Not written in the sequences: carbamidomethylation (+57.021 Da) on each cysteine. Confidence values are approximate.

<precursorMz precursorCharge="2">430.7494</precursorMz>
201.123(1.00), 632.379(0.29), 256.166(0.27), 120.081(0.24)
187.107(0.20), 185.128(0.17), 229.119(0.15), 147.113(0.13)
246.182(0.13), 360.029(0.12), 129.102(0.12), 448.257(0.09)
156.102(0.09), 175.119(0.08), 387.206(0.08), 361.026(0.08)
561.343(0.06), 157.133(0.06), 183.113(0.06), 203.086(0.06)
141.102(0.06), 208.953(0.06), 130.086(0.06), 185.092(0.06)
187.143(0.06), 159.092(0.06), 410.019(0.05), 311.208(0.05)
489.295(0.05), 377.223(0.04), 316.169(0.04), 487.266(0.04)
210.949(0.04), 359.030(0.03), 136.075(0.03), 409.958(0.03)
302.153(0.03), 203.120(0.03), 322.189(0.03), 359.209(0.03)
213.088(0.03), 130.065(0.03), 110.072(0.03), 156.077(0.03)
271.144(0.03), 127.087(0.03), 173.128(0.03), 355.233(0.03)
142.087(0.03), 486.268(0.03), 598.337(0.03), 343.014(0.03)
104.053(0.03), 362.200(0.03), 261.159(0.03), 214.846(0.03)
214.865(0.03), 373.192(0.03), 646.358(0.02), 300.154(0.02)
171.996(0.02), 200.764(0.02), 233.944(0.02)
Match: DIALAMVK
Reliability: 99%
PTMs: none
Chemical formula: C38H69N9O11S
Monoisotopic mass: 859.4837 Da
Error: +0.6 ppm
Measured neutral mass: 859.484 Da
Order not fixed by the main ion series: D1-I2
Marked peaks: {"immonium M": 104.053, "y1-H2O": 129.102, "y1-NH3": 130.086, "y1": 147.113, "IA-CO internal": 157.133, "IA internal": 185.128, "a2": 201.123, "AM internal": 203.086, "b2": 229.119, "y2": 246.182, "ALA internal": 256.166, "b3": 300.154, "AMV internal": 302.153, "LAM internal": 316.169, "y3-H2O": 359.209, "y3": 377.223, "ALAM internal": 387.206, "y4": 448.257, "y5": 561.343, "y6": 632.379}

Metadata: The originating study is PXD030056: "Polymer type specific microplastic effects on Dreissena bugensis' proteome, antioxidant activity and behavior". Sample origin: Dreissena rostriformis bugensis. Sample details: material: digestive gland. Protease used: trypsin. Analysis was carried out on Q Exactive HF-X.